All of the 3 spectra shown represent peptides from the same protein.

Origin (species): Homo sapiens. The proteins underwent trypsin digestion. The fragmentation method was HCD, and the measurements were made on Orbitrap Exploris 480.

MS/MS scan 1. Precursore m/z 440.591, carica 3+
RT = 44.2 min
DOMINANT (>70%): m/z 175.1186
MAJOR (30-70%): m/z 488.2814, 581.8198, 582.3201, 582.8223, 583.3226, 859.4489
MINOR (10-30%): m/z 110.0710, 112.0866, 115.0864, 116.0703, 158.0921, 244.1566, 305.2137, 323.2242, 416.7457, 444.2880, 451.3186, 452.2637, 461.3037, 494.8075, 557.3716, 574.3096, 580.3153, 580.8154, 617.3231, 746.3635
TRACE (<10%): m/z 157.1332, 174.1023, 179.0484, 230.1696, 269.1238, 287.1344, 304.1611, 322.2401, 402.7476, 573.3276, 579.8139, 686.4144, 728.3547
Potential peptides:
1. [+304.2071]-RLQ[+0.9840]EALER: 99%
Peaks accounted for: 175.1186 -> y1 | 859.4489 -> y7 | 488.2814 -> y4 | 617.3231 -> y5 | 746.3635 -> y6 | 112.0866 -> imm(R-17) | 158.0921 -> y1-17 | 452.2637 -> b5^2 | 557.3716 -> b2-17 | 305.2137 -> intact tag | 416.7457 -> b4^2 | 287.1344 -> y2-17 | 728.3547 -> y6-18 | 304.1611 -> y2 | 686.4144 -> b3-17 | 573.3276 -> b7^2

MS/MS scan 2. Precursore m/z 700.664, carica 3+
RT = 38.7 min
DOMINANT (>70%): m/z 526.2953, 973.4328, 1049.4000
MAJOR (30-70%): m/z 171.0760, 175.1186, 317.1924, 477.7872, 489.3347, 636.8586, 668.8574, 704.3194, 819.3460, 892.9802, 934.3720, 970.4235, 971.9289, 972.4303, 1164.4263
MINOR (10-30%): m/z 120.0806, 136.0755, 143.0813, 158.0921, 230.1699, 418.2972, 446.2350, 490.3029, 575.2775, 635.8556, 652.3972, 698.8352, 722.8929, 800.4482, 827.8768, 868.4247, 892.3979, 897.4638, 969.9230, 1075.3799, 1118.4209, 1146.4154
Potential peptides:
1. [+304.2071]-IAYQRN[+0.9840]DDDEEEAAR: 99%
Peaks accounted for: 1049.4000 -> y9 | 526.2953 -> b6^2 | 175.1186 -> y1 | 704.3194 -> y6 | 819.3460 -> y7 | 489.3347 -> b2 | 934.3720 -> y8 | 1164.4263 -> y10 | 317.1924 -> y3 | 136.0755 -> imm(Y) | 698.8352 -> b9^2 | 158.0921 -> y1-17 | 418.2972 -> b1 | 892.3979 -> b12^2 | 143.0813 -> int. AA | 446.2350 -> y4 | 575.2775 -> y5 | 1146.4154 -> y10-18 | 652.3972 -> b3 | 827.8768 -> b11^2

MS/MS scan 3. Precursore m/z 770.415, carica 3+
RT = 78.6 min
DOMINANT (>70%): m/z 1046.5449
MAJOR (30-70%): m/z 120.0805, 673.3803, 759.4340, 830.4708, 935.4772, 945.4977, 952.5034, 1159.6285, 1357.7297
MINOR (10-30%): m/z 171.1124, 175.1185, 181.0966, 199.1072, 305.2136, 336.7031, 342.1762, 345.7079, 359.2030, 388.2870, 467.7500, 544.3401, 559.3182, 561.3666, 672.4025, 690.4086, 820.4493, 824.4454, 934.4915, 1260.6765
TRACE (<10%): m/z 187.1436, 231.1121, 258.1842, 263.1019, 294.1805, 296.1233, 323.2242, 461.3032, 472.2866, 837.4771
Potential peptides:
1. QK[+304.2071]EFDPTITDASLSLPSR: 99%
Peaks accounted for: 1046.5449 -> y10 | 830.4708 -> y8 | 120.0805 -> imm(F) | 952.5034 -> b5 | 1357.7297 -> y13 | 945.4977 -> y9 | 935.4772 -> b5-17 | 759.4340 -> y7 | 1159.6285 -> y11 | 673.3803 -> b3-17 | 559.3182 -> y5 | 181.0966 -> int. PT-18 | 544.3401 -> b2-17 | 467.7500 -> b5-18^2 | 359.2030 -> y3 | 561.3666 -> b2 | 199.1072 -> int. PT | 672.4025 -> y6 | 171.1124 -> int. PT-28 | 1260.6765 -> y12 | 690.4086 -> b3 | 342.1762 -> y3-17 | 305.2136 -> intact tag | 824.4454 -> int. K[+304.2071]EFD | 175.1185 -> y1 | 345.7079 -> b3^2 | 934.4915 -> b5-18 | 820.4493 -> b4-17 | 336.7031 -> y6^2 | 837.4771 -> b4 | 472.2866 -> y4 | 263.1019 -> int. FD

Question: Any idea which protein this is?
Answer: Caldesmon (CALD1, Q05682).

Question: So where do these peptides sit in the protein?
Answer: IAYQRNDDDEEEAAR (25-39), RLQEALER (110-117), QKEFDPTITDASLSLPSR (118-135).

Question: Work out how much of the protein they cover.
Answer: Sequence coverage is 5% (41 of 793 residues).